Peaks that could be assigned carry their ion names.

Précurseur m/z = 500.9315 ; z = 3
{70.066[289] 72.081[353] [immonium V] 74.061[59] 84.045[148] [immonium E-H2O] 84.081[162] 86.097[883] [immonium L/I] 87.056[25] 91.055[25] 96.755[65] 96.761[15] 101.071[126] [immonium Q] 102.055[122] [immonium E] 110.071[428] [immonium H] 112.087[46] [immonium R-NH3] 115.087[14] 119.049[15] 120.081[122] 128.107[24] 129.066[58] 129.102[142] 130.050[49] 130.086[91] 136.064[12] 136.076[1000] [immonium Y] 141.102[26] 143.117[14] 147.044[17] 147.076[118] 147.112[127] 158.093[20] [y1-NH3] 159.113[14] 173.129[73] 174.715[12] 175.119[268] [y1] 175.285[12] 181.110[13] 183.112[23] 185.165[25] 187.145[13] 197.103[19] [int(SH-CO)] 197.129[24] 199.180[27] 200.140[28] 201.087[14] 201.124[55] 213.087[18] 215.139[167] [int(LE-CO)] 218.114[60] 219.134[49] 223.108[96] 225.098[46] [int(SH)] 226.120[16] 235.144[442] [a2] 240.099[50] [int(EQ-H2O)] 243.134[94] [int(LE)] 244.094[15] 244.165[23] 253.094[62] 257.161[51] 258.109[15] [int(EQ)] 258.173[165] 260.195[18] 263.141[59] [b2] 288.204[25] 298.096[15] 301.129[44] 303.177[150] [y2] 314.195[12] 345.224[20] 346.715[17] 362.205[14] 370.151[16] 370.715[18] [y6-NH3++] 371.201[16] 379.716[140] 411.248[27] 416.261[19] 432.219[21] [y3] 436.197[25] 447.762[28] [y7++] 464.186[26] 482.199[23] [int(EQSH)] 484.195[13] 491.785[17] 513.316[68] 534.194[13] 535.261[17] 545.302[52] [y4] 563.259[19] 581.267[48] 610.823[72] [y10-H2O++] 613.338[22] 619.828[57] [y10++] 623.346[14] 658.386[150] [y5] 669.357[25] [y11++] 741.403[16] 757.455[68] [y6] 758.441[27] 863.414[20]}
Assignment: YVEQSHVILEQR (near certain)
Modifications: none | Calculated monoisotopic mass: 1499.7732 Da

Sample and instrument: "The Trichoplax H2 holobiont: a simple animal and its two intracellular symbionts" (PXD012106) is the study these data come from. In terms of species, the sample is from Trichoplax sp. H2. Conditions of this sample: material: whole animals. Protease used: trypsin. Fragmentation: HCD; instrument: Q Exactive.